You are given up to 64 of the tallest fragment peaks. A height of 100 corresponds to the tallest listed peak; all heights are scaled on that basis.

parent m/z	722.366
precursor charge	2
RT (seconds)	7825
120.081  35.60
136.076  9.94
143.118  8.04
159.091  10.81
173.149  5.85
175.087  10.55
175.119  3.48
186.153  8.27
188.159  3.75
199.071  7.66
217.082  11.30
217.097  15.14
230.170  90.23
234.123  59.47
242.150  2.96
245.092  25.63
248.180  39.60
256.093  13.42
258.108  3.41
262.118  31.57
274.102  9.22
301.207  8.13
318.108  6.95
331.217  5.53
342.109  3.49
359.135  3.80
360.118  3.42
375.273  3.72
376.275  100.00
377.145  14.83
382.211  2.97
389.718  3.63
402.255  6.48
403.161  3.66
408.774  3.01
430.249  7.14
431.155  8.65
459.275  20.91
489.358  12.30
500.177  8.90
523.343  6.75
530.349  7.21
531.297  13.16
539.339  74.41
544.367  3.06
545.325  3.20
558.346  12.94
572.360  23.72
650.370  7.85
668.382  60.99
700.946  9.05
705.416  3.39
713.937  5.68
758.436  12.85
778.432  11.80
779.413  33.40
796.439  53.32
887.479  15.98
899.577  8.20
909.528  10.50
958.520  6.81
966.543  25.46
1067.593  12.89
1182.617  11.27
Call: NFDTGLQEYK(+229.16)
Confidence in the match: 0.99
Mods: a TMT 6/10/11-plex tag on K10; Calculated mass: 1442.7244 Da; Share of listed intensity explained: 68%; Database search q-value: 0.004; Observed mass: 1442.717 Da
Fragment annotation: imm. F (120.08) | imm. Y (136.08) | int. DT-H2O (199.07) | int. DT (217.08) | tag ion (230.17) | a2 (234.12) | int. LQ (242.15) | b2-NH3 (245.09) | int. DTG-H2O (256.09) | int. QE (258.11) | b2 (262.12) | int. DTG (274.10) | b3-H2O (359.14) | b3-NH3 (360.12) | y1 (376.28) | b3 (377.15) | y2 (539.34) | y3-H2O (650.37) | y3 (668.38) | y4-H2O (778.43) | y4-NH3 (779.41) | y4 (796.44) | y5 (909.53) | y6 (966.54) | y7 (1067.59) | y8 (1182.62)

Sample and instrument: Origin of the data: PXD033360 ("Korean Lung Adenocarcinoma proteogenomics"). organism=Homo sapiens. Sample conditions: material: lung tissue; clinical group: never-smoker lung adenocarcinoma without EGFR or ALK alteration; extract: tryptic peptides, high-pH reversed-phase fraction, global proteome; fraction: 19. The digest was prepared with trypsin. Which instrument and fragmentation? Q Exactive and HCD.